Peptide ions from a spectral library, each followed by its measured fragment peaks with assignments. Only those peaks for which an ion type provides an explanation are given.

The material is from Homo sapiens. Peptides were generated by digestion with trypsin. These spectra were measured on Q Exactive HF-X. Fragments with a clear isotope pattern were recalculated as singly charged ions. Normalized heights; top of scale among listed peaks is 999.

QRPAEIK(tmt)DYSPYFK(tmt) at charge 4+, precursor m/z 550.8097
m=1417.765 i=221 b10
m=1399.752 i=332 b10-H2O
m=1389.771 i=215 a10
m=1330.734 i=137 b9
m=1167.669 i=999 b8
m=1150.644 i=161 b8-NH3
m=1052.641 i=200 b7
m=783.462 i=225 y4
m=686.410 i=267 y3
m=582.300 i=116 b5
m=523.344 i=753 y2
m=376.276 i=687 y1
m=268.141 i=133 b2-NH3
m=230.170 i=513 intact tag
m=136.076 i=570 imm(Y)
m=120.081 i=202 imm(F)
Chance of being right: 99%

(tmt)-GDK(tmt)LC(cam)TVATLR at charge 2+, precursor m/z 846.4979
m=1499.868 i=179 b10-H2O
m=1405.799 i=830 y10
m=1303.747 i=195 b8
m=1232.709 i=778 b7
m=1204.714 i=394 a7
m=1133.640 i=524 b6
m=1115.632 i=151 b6-H2O
m=1105.645 i=177 a6
m=1032.593 i=183 b5
m=820.435 i=134 y7
m=460.288 i=148 y4
m=402.219 i=495 b2
m=230.170 i=947 intact tag
m=175.119 i=999 y1
m=158.093 i=123 y1-NH3
Chance of being right: 99%